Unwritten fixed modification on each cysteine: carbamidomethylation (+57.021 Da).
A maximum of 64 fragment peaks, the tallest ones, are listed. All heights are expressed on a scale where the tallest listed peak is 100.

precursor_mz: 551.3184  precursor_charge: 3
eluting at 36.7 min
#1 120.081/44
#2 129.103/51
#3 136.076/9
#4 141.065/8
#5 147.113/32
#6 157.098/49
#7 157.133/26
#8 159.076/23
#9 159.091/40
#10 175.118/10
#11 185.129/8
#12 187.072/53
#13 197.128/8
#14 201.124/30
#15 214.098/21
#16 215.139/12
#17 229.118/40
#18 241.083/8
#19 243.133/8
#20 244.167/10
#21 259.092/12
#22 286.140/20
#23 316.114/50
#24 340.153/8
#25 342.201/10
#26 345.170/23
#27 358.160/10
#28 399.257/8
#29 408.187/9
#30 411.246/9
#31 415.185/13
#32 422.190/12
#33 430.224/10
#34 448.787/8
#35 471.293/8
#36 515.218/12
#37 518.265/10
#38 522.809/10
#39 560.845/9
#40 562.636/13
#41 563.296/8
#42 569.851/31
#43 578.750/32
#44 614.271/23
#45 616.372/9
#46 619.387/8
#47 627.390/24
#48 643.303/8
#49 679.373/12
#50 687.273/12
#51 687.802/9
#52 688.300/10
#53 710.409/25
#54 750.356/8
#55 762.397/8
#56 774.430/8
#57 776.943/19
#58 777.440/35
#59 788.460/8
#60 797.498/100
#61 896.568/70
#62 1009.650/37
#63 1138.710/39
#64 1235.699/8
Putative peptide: VGEEVEIVGIRPVQK
Certainty: 99%
Lower-ranked matches: none close
Modifications: none
Theoretical neutral mass: 1650.9305 Da
Error: +1.8 ppm
Bond coverage: 11 of 14
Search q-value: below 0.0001
From protein: Elongation factor Tu (tufA, Q99QM0)
Residues: 241-255
Measured neutral mass: 1650.933 Da
Order taken from the database: G9-I10, P12-Q14
Ions assigned: y7+ = 797.498; y8+ = 896.568; int(GE) = 187.072; a2+ = 129.103; int(GEE) = 316.114; b2+ = 157.098; int(EV) = 229.118; y10+ = 1138.710; y9+ = 1009.650; y14++ isotope = 777.440; y1+ = 147.113; y10++ = 569.851; int(EV-CO) = 201.124; y5+ = 627.390; int(GE-CO) = 159.076; b3+ = 286.140; y14++ = 776.943; b4+ = 415.185; int(EI-CO) = 215.139; int(EE) = 259.092; int(EEV) = 358.160; int(VEI) = 342.201; y10-H2O++ = 560.845; y11++ = 619.387; int(EE-H2O) = 241.083; y7++ = 399.257; int(PV) = 197.128; int(EEV-H2O) = 340.153; int(EI) = 243.133; b6+ = 643.303; y4+ = 471.293; y8++ = 448.787

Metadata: Organism(s): Caulobacter vibrioides. The sample: strain: NA1000 derivative; material: cells; extract: anti-FLAG co-immunoprecipitation after formaldehyde crosslinking. The digest was prepared with trypsin. The peptide ions were fragmented by HCD; the mass spectrometer was Q Exactive Plus.